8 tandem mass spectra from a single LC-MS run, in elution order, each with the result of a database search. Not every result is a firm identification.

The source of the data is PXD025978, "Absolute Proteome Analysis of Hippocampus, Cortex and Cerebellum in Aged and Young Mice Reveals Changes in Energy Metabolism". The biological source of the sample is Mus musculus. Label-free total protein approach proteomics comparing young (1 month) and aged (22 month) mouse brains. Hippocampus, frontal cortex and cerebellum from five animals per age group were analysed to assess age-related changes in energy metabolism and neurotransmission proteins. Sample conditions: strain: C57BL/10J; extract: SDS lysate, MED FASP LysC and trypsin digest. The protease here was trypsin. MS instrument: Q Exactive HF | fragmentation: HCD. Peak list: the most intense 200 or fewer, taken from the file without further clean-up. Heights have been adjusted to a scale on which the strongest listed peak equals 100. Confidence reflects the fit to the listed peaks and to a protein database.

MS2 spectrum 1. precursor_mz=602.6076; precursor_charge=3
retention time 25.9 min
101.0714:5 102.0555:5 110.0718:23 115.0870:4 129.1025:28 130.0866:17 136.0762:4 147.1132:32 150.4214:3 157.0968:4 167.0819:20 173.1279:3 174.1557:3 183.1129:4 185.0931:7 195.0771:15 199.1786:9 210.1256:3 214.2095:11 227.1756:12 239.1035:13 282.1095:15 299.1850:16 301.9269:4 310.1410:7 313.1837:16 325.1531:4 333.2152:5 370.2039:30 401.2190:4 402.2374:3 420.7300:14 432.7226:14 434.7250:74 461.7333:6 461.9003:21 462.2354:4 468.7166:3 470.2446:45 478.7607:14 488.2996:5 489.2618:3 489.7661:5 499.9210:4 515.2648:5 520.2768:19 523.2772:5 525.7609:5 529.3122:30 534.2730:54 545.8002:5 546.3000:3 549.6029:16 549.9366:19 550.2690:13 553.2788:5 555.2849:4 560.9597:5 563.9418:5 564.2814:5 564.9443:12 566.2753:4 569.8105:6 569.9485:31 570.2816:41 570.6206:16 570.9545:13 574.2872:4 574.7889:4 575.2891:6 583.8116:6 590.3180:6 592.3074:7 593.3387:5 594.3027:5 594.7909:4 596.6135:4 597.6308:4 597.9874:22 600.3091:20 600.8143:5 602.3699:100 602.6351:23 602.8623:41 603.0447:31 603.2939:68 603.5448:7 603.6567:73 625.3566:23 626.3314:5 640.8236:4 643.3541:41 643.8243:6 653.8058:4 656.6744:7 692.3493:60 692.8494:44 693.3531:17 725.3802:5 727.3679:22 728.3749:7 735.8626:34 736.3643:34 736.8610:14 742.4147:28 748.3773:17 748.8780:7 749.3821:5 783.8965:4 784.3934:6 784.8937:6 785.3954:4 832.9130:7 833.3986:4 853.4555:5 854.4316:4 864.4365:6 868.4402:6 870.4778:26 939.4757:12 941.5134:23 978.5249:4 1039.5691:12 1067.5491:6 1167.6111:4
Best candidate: no peptide assigned

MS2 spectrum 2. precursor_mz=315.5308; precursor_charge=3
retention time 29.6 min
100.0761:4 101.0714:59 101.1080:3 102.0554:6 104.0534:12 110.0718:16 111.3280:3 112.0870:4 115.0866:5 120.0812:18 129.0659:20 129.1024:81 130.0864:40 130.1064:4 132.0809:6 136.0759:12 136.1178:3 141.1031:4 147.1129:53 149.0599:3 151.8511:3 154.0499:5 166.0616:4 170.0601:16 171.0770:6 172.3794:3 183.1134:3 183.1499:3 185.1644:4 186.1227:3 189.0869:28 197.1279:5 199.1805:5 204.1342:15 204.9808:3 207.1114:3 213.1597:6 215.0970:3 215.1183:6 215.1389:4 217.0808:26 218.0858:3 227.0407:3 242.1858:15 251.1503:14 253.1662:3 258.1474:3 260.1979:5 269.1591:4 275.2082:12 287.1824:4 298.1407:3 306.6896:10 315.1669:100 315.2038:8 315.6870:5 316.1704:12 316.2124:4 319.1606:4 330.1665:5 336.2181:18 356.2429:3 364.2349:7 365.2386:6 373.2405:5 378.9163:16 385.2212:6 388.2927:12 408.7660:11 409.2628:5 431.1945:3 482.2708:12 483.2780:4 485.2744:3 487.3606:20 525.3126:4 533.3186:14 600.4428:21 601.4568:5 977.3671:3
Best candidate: GASEIVLKK
Chance of being right: 0.95
Theoretical neutral mass: 943.5702 Da
Peak labels: a2 = 101.07, imm. K = 101.11, imm. E = 102.06, b2 = 129.07, y1-H2O = 129.10, y1-NH3 = 130.09, y1-H2O iso1 = 130.11, y1 = 147.11, y2 = 275.21, internal SEI = 330.17, y6-H2O++ = 356.24, y3 = 388.29, y7++ = 408.77, y4 = 487.36, y5 = 600.44

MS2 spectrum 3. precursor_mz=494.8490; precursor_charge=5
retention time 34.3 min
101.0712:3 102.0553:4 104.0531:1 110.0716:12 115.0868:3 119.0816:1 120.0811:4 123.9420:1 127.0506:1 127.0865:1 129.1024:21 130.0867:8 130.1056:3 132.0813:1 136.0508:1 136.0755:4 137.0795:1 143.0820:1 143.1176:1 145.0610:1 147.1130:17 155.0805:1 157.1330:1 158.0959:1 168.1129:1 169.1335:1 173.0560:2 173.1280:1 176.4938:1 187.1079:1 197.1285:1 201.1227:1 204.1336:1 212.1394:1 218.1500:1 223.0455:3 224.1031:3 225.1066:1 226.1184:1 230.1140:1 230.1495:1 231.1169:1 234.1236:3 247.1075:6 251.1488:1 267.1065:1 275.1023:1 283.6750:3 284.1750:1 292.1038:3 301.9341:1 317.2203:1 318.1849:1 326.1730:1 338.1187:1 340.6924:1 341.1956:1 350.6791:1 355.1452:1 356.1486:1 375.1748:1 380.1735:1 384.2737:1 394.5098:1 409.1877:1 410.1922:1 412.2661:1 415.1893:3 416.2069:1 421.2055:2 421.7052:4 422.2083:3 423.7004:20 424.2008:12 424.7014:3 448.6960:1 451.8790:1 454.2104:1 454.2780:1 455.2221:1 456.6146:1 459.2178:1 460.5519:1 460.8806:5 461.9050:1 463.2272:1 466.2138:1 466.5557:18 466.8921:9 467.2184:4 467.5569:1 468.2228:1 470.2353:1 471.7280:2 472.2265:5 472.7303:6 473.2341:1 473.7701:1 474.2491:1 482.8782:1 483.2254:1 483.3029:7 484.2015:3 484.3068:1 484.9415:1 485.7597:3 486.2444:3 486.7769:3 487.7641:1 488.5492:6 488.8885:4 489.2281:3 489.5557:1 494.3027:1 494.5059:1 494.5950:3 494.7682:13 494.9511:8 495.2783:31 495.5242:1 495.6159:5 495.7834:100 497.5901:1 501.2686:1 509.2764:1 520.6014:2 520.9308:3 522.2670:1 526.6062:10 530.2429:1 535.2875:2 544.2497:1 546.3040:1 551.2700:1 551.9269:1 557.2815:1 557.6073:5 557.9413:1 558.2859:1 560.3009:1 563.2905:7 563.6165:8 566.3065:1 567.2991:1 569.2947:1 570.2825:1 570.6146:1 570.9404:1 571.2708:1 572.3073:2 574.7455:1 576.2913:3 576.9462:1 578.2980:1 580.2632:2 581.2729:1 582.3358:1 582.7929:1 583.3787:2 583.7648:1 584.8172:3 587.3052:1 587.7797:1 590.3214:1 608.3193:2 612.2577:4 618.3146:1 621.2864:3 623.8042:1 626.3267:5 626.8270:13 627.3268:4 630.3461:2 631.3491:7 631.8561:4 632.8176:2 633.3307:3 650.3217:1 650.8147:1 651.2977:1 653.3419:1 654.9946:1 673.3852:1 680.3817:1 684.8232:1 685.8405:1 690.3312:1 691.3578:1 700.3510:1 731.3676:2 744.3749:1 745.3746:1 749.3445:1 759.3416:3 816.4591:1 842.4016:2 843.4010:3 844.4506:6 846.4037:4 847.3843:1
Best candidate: unassigned

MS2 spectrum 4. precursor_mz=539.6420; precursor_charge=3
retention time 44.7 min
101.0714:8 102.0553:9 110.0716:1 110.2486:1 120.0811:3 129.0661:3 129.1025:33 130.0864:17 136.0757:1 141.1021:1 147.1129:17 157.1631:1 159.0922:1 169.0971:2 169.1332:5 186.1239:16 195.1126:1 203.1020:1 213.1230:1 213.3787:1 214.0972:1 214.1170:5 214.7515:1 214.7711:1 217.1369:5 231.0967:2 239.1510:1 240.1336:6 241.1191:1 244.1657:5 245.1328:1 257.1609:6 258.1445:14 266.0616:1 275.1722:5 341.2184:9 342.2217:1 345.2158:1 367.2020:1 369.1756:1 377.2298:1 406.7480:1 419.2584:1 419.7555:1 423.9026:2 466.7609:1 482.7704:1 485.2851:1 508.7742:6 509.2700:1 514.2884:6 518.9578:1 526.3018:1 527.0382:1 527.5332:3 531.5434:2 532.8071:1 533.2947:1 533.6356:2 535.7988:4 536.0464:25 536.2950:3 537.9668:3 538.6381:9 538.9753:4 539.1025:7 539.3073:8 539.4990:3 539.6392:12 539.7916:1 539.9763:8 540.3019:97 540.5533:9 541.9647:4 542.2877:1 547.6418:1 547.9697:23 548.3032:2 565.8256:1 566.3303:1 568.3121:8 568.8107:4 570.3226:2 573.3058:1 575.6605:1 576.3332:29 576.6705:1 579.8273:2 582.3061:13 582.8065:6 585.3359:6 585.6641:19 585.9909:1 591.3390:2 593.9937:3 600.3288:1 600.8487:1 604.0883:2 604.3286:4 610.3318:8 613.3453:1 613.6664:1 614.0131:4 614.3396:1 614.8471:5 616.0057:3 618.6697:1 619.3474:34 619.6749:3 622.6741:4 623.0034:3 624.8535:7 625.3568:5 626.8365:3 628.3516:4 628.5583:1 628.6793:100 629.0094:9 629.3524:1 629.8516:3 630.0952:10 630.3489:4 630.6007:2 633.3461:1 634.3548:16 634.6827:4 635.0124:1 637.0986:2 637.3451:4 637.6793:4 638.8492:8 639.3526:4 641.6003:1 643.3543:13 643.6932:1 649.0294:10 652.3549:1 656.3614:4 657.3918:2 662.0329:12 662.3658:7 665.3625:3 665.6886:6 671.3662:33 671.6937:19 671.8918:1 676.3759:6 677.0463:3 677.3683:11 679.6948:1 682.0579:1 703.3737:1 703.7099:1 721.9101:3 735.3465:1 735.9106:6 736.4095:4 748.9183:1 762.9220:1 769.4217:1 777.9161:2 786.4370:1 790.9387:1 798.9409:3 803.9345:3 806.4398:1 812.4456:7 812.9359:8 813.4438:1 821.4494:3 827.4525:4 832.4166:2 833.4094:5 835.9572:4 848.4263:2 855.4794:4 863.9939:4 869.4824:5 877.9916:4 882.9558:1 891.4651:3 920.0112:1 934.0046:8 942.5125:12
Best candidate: not identified

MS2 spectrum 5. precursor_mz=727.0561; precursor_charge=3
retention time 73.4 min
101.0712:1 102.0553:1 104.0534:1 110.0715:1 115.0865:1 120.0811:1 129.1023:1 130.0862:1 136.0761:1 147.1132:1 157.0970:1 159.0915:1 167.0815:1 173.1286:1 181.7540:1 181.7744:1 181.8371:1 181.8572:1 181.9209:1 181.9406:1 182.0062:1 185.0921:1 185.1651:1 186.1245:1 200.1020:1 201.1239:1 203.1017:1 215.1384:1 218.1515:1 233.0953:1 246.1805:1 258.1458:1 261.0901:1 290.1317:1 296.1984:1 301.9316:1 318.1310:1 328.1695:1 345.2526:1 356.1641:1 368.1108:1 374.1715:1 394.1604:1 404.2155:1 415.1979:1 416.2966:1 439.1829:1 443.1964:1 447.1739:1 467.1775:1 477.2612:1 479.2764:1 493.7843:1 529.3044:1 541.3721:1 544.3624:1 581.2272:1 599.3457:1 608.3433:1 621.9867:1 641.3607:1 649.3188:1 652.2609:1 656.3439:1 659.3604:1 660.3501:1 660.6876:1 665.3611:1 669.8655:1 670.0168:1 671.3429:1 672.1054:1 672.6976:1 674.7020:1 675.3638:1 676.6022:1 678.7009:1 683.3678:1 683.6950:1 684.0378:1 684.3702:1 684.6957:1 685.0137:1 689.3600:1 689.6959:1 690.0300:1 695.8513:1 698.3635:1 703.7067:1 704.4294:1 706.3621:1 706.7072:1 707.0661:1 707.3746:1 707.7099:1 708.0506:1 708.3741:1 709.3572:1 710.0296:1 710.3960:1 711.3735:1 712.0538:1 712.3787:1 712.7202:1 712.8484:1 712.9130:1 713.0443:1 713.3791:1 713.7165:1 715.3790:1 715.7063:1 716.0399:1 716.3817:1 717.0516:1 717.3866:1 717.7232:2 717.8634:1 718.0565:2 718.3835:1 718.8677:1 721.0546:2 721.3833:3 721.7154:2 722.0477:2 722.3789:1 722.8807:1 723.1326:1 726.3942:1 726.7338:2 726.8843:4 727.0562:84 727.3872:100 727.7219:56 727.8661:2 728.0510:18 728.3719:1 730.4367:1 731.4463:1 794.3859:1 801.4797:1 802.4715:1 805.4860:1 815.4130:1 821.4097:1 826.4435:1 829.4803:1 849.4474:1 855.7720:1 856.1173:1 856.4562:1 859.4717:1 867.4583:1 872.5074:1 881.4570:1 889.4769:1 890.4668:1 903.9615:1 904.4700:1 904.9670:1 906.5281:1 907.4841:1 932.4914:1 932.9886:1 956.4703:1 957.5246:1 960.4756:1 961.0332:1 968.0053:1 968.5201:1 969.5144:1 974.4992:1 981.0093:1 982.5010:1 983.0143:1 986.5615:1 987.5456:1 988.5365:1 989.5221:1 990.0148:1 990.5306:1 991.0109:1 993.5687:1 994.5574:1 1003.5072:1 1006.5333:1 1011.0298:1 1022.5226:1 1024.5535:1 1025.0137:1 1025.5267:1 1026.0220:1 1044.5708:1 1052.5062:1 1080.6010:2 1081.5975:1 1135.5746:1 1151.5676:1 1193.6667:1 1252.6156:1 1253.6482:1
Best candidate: unknown
Several fragments fit a peptide of similar m/z: EMLSSTTYPVVVK, charge 2, m/z 727.39; its peaks: y1 = 147.11, y2 = 246.18, b2 = 261.09, y3 = 345.25, b3 = 374.17, y5 = 541.37, y6 = 704.43, y7 = 805.49, y8 = 906.53, y10 = 1080.60

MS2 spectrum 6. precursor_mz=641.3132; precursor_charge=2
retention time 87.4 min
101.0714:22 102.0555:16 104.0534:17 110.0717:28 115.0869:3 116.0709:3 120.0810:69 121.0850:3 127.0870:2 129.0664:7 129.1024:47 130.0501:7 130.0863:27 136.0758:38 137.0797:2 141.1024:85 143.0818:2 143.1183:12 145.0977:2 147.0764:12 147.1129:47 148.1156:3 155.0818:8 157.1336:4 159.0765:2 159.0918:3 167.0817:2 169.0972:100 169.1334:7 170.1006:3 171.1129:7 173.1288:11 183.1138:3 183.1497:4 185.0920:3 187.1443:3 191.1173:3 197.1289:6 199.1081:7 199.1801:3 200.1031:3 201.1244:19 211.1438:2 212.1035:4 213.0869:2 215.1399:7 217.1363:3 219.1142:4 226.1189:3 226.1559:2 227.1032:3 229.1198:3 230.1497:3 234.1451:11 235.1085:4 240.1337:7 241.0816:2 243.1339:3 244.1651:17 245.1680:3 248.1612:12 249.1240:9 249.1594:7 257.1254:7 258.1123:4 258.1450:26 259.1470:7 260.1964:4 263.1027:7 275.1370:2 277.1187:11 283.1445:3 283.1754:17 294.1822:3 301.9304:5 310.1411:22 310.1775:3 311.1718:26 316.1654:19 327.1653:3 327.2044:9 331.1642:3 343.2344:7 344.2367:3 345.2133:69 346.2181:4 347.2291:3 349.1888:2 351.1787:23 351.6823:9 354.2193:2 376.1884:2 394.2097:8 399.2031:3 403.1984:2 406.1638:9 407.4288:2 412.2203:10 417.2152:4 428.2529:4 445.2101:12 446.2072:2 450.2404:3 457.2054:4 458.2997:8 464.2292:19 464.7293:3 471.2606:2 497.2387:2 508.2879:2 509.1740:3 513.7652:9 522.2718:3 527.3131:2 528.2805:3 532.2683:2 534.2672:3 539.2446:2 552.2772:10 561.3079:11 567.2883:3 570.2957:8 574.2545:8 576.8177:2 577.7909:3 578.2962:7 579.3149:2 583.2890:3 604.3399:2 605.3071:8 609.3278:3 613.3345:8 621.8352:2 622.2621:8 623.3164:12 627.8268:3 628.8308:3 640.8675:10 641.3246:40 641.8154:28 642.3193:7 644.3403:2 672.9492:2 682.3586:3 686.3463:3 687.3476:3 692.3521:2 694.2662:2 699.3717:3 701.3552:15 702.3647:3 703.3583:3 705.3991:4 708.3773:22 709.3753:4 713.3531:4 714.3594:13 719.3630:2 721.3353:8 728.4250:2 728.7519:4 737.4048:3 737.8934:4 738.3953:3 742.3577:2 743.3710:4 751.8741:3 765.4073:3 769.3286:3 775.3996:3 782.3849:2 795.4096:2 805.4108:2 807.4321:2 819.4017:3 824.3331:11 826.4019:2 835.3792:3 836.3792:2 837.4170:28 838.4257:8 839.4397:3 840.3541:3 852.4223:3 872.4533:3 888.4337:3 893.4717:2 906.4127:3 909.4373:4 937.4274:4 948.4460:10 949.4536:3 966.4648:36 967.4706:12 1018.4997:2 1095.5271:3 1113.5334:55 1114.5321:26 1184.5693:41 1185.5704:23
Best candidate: no confident match

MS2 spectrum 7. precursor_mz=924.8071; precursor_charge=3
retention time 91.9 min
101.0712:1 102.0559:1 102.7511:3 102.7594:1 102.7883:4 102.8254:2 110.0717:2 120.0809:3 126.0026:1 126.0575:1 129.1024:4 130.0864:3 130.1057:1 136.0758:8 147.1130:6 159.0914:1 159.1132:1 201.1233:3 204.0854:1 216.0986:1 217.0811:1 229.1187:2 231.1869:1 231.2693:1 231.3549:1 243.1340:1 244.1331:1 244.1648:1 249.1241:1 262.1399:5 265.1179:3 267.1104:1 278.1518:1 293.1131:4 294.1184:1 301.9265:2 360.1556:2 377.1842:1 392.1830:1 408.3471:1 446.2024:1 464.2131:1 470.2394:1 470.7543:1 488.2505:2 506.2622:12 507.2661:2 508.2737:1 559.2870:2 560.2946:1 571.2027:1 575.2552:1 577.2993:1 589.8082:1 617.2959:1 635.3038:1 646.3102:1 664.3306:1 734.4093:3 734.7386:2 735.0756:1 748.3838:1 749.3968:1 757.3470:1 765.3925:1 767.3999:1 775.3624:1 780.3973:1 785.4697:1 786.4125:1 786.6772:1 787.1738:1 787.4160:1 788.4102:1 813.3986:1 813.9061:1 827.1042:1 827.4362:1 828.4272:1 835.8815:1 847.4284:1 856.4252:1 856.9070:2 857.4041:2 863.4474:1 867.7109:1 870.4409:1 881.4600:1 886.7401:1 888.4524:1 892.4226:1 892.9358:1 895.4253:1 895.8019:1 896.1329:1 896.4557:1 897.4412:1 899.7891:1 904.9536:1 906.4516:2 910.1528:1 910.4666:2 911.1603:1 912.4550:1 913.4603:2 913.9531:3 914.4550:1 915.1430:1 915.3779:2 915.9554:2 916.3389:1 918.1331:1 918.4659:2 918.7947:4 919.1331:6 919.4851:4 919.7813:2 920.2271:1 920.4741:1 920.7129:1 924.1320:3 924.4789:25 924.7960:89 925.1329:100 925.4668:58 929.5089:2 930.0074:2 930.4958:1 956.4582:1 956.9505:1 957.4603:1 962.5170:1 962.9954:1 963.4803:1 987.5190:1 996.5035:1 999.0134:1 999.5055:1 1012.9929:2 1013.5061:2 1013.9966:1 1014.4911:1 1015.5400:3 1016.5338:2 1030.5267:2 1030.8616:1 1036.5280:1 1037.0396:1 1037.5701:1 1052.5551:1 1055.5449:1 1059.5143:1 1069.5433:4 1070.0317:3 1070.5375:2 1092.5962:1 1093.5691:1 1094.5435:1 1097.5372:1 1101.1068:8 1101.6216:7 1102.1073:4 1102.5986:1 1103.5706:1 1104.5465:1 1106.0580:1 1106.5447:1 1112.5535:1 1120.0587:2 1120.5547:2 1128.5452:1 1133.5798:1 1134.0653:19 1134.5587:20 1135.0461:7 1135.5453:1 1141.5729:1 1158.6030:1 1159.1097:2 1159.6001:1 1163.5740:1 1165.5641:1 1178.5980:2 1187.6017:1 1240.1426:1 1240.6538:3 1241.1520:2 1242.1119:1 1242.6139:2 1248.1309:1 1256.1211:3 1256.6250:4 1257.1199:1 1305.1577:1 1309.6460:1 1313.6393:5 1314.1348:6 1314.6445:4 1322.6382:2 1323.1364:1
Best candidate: no peptide assigned

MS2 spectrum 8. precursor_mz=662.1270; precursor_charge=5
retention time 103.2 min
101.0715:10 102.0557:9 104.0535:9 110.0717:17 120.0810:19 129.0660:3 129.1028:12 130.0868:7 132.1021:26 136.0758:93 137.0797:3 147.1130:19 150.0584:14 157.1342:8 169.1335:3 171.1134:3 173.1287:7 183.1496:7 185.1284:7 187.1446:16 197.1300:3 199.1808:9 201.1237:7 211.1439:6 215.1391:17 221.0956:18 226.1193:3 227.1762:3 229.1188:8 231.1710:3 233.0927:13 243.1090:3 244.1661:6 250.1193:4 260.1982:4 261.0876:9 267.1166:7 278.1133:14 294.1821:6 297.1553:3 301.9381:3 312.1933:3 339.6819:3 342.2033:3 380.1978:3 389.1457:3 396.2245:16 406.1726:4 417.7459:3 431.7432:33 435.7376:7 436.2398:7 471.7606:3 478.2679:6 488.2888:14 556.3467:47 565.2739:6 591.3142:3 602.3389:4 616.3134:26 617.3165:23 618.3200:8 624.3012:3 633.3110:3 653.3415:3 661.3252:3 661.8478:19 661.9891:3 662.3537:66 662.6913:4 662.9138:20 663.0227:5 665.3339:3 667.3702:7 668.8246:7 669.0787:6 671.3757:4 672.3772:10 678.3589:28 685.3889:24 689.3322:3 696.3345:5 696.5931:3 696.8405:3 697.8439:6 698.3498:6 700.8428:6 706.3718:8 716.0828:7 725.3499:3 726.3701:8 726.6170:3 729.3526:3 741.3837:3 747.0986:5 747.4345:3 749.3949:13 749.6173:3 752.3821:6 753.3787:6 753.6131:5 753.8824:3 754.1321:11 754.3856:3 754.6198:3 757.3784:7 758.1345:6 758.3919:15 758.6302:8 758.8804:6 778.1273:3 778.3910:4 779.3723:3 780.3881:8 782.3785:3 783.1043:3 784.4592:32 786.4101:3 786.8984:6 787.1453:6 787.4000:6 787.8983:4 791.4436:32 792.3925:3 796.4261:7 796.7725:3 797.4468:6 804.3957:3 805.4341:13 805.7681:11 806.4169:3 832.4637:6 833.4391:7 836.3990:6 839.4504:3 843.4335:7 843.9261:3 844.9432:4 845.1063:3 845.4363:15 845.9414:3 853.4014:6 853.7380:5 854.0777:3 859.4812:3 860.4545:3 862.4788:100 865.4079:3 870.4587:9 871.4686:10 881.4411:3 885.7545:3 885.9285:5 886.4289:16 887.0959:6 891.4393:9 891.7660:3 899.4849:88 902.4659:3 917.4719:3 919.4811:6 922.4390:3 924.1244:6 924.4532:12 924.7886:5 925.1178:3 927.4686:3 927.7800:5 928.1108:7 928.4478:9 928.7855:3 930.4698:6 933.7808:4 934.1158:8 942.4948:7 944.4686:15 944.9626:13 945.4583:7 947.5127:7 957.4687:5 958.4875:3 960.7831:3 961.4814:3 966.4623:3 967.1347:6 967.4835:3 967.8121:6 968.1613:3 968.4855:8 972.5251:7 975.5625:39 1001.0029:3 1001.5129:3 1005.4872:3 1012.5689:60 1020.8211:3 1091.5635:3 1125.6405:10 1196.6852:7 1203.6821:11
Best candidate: unassigned